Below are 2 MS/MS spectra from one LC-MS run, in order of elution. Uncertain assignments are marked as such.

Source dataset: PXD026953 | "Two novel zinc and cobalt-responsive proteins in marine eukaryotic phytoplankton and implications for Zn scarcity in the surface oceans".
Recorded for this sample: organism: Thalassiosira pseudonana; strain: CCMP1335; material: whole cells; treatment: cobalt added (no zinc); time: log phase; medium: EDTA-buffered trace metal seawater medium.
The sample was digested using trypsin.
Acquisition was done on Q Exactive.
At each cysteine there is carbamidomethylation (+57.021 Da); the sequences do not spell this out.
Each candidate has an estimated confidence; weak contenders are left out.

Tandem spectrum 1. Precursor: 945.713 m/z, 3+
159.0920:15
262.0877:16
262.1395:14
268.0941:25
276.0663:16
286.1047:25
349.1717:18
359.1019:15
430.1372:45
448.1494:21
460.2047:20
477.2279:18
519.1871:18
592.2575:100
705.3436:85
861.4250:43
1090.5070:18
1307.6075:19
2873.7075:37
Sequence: DCTAAWGDGFTCADTN[+0.9840]NDGVIDQSDK isolated at M+1 (0.45); or DCTAAWGDGFTCADTNNDGVIDQSDK isolated at M+2 (0.40); or none of these (0.15)
The extra dalton could be deamidation or an isotope peak.
Identified fragments under the best match:
ion	m/z
imm W	159.09
int CT	262.09
y2	262.14
b2	276.07
y3	349.17
b3-H2O	359.10
b4-H2O	430.14
b4	448.15
y4-NH3	460.20
y4	477.23
b5	519.19
y5	592.26
y6	705.34
y8	861.43
y10	1090.51

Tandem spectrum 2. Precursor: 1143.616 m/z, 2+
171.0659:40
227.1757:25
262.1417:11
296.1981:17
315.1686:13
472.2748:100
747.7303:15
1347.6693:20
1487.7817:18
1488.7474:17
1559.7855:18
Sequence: LISVSNLATGEAALTGESVPIDK isolated at M+1 (0.60); or none of these (0.40)
Identified fragments:
ion	m/z
b2	227.18
y2	262.14
b3-H2O	296.20
int SNL	315.17
y4	472.27
y15	1487.78